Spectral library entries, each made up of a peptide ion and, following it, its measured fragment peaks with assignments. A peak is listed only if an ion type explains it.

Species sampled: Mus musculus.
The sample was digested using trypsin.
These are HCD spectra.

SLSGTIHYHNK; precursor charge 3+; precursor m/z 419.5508
87.06 = 0.054 N immonium
110.07 = 0.270 H immonium
129.10 = 0.452 y1-H2O
130.09 = 0.218 y1-NH3
136.08 = 0.116 Y immonium
147.11 = 0.387 y1
173.13 = 1.000 a2
201.12 = 0.245 b2
246.11 = 0.050 int SGT
261.16 = 0.097 y2
349.67 = 0.049 y5++
398.22 = 0.124 y3
456.74 = 0.038 y7++
519.76 = 0.040 y9-H2O++
528.76 = 0.181 y9++
561.28 = 0.093 y4
698.33 = 0.101 y5
Confidence in the match: very strong, 99%